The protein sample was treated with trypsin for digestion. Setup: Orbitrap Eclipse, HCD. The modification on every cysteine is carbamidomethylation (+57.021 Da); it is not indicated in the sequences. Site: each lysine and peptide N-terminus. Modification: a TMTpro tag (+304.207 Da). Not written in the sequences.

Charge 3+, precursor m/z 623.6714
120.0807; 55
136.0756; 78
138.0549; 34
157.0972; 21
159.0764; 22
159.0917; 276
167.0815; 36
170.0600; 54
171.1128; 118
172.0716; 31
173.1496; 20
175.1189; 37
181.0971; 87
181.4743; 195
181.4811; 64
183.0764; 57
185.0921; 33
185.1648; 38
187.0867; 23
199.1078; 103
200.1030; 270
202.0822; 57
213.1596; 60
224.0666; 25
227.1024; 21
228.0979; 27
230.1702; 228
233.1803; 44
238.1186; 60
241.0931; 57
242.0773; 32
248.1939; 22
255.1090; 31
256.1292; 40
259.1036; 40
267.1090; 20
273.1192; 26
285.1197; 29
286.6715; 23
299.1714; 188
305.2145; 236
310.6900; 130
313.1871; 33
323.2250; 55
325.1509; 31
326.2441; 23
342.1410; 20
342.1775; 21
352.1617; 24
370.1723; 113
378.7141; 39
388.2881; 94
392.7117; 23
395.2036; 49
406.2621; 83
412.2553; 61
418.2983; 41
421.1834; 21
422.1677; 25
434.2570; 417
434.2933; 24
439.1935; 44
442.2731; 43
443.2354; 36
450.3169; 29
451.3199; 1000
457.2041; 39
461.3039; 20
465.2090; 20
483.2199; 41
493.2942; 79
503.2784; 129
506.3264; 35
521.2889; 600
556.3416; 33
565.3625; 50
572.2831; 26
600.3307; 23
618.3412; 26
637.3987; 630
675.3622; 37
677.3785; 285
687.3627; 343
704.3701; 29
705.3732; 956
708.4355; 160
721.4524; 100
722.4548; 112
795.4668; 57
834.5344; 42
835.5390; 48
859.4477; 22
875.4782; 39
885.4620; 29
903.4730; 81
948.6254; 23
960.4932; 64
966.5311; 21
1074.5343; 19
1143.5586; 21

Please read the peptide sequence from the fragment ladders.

With a charge of 3+, the precursor at m/z 623.6714 amounts to 1867.992 Da as a neutral molecule.

Take water plus a proton (19.018) as the start and read the y series from the C-terminus:
y1 451.3199: +432.3021 = K(+304.21)
y2 637.3987: +186.0788 = W
y3 708.4355: +71.0368 = A
y4 795.4668: +87.0313 = S
y6 966.5311: +171.0643 = maybe G + N; order not shown
From the end of the y ladder to the whole peptide (MH+): 902.47 = a gap, left open

b series from the N-terminal end, starting value H+ (1.007):
b1 434.2570: +433.2497 = E with the terminal +304.21
b2 521.2889: +87.0319 = S
b3 618.3412: +97.0523 = P
b4 705.3732: +87.0320 = S
b6 903.4730: +198.0998 = maybe P + T; order not shown
b7 960.4932: +57.0202 = G
b8 1074.5343: +114.0411 = N

So far the sequence reads ESPS<gap 198.0998>GNSAWK, with masses in place of the unread parts.

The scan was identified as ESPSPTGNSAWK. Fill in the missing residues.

- PT: calculated 198.100, observed 198.0998
The peptide's calculated mass is 1867.993 Da.

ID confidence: almost certain, 99%
Explained peaks:
m/z 157.0972: int SP-CO
m/z 159.0764: int TG
m/z 159.0917: Imm-W
m/z 167.0815: int SP-H2O
m/z 171.1128: int PT-CO
m/z 172.0716: int GN
m/z 181.0971: int PT-H2O
m/z 185.0921: int SP
m/z 199.1078: int PT
m/z 202.0822: int NS
m/z 238.1186: int PTG-H2O
m/z 241.0931: int GNS-H2O
m/z 255.1090: int TGN-H2O
m/z 256.1292: int PTG
m/z 259.1036: int GNS
m/z 273.1192: int TGN
m/z 305.2145: cleaved tag
m/z 310.6900: y2-NH3²⁺
m/z 370.1723: int PTGN
m/z 406.2621: a1
m/z 434.2570: b1
m/z 434.2933: y1-NH3
m/z 451.3199: y1
m/z 457.2041: int PTGNS
m/z 493.2942: a2
m/z 503.2784: b2-H2O
m/z 521.2889: b2
m/z 600.3307: b3-H2O
m/z 618.3412: b3
m/z 637.3987: y2
m/z 677.3785: a4
m/z 687.3627: b4-H2O
m/z 705.3732: b4
m/z 708.4355: y3
m/z 795.4668: y4
m/z 875.4782: a6
m/z 885.4620: b6-H2O
m/z 903.4730: b6
m/z 960.4932: b7
m/z 966.5311: y6
m/z 1074.5343: b8
m/z 1143.5586: b9-H2O